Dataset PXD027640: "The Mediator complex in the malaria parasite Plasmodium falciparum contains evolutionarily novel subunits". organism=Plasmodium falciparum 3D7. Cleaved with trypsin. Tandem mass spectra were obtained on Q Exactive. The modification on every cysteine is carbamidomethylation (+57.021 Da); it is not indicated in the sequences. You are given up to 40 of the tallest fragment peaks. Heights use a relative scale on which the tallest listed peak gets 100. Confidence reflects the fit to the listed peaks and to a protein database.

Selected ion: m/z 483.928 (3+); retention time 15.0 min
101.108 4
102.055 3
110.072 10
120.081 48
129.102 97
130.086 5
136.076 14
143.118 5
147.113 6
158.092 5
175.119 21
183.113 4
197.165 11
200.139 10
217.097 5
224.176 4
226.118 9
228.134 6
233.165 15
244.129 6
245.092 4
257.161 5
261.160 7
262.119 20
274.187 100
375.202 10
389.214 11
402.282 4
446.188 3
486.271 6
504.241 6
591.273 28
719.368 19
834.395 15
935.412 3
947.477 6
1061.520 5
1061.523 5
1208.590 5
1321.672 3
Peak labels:
y1 +R: 175.119
y2 +V: 274.187
y3 +D: 389.214
y4 +D: 504.241
y5 +S: 591.273
y6 +K: 719.368
y7 +D: 834.395
y8 +L: 947.477
y9 +N: 1061.523
y10 +F: 1208.590
y11 +L: 1321.672
y1-NH3: 158.092
y2-NH3: 257.161
b2-H2O: 224.176
b4-NH3: 486.271
a1: 101.108
internal NL-CO: 200.139
internal NL: 228.134
internal LF-CO: 233.165
internal DK: 244.129
internal LF: 261.160
internal FN: 262.119
internal LFN: 375.202
internal DKSD: 446.188
immonium F: 120.081
Ranked matches:
1) KLFNLDKSDDVR (high, 99%)
Modified residues: none | Elemental formula: C63H104N18O21 | Monoisotopic mass: 1448.7623 Da | Bond coverage: 11 of 11